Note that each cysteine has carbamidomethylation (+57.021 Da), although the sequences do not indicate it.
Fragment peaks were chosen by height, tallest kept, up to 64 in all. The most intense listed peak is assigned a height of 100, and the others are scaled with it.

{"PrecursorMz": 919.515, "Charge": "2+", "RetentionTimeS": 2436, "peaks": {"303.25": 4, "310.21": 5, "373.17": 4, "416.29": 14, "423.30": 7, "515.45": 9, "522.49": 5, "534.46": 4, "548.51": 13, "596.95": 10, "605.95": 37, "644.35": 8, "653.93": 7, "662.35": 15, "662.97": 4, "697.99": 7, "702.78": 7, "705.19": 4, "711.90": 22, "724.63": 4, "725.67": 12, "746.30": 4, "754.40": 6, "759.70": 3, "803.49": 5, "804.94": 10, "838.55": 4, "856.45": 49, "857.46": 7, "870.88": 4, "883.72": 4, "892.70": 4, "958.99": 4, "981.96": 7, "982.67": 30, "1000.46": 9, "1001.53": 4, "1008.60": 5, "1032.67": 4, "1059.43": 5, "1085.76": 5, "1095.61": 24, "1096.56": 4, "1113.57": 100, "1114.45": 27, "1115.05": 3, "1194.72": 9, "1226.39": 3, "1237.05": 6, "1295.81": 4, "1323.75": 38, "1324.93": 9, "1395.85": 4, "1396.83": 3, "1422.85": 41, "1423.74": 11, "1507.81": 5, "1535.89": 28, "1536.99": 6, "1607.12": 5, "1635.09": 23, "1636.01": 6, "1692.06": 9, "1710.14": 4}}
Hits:
1. [+27.9949]-FSQPRPDGSLPIVLVGK 85%
Formula: C84H136N22O24
Calculated mass: 1837.0098 Da
Matched intensity: 79%
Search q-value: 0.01
Source protein: Penicillin-binding protein activator LpoB (MXAN_5684, Q1D0K1)
Stretches of unproven order: F1-Q3, P4-R5, P6-D7, G8-S9
Fragment ions: 303.25 y3, 416.29 y4, 515.45 y5, 725.67 y7, 982.67 y10, 1194.72 y12, 724.63 y14^2, 644.35 b5, 856.45 b7, 1000.46 b9, 1113.57 b10, 605.95 b11^2, 1323.75 b12, 662.35 b12^2, 1422.85 b13, 711.90 b13^2, 1535.89 b14, 1635.09 b15, 1692.06 b16, 373.17 b3-H2O, 1095.61 b10-H2O, 548.51 b10-H2O^2, 596.95 b11-H2O^2, 1295.81 a12, 1507.81 a14, 857.46 b7 isotope, 1001.53 b9 isotope, 1114.45 b10 isotope, 1324.93 b12 isotope, 1423.74 b13 isotope, 1536.99 b14 isotope, 1636.01 b15 isotope

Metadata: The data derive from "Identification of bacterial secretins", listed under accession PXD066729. The study identifies the proteins forming slime-secreting nozzle structures in gliding myxobacteria and cyanobacteria. Nozzle-enriched fractions from cell envelopes of Myxococcus xanthus and several filamentous cyanobacteria were purified by density gradients and analysed by mass spectrometry to identify PilQ/GspD family secretins. Recorded for this sample: organism: Oscillatoria lutea; material: cell envelope. Proteolytic enzyme: trypsin. The instrument was LTQ Orbitrap Elite, and the fragmentation method was CID. MS2 resolution: low (0.5 m/z tolerance).